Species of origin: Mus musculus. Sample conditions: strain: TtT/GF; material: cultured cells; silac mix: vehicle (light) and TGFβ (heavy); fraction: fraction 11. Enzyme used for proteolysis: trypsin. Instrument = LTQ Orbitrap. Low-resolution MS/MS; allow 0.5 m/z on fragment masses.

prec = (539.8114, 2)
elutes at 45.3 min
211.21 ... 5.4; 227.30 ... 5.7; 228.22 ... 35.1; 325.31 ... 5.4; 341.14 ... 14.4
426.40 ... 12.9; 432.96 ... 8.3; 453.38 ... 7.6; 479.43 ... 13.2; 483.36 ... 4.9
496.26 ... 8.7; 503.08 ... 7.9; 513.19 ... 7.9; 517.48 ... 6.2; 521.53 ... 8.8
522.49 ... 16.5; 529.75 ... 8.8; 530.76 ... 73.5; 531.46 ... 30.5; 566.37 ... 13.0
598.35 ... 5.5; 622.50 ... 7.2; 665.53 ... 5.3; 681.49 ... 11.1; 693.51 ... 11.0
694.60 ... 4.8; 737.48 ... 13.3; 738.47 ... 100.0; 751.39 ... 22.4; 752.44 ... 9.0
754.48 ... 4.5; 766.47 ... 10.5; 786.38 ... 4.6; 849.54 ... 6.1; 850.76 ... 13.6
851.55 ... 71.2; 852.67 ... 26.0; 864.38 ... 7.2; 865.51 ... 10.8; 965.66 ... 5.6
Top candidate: LNIGDLQATK(+6) (confidence 99%)
Elemental formula: C40[13C]6H81N13O16 | Calculated monoisotopic mass: 1077.6126 Da | Mass error: -4.0 ppm | Intensity explained: 66% | Bonds covered: 7 of 9 | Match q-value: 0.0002 | Protein match: 26S proteasome non-ATPase regulatory subunit 13 (Psmd13, Q9WVJ2) | Residues: 123-132 | Taxon: Mus musculus | Neutral mass: 1077.608 Da | Residues the ladder does not order: A8-K10
Annotated peaks:
b2-NH3: 211.21
b2: 228.22
y3: 325.31
b3 or y6++: 341.14
y8++: 426.40
y4: 453.38
y9++: 483.36
b5-NH3: 496.26
b5: 513.19
p-H2O++: 530.76
y5: 566.37
a6: 598.35
y6: 681.49
b7-NH3: 737.48
y7: 738.47
b7: 754.48
y8: 851.55
y8 iso1: 852.67
y9: 965.66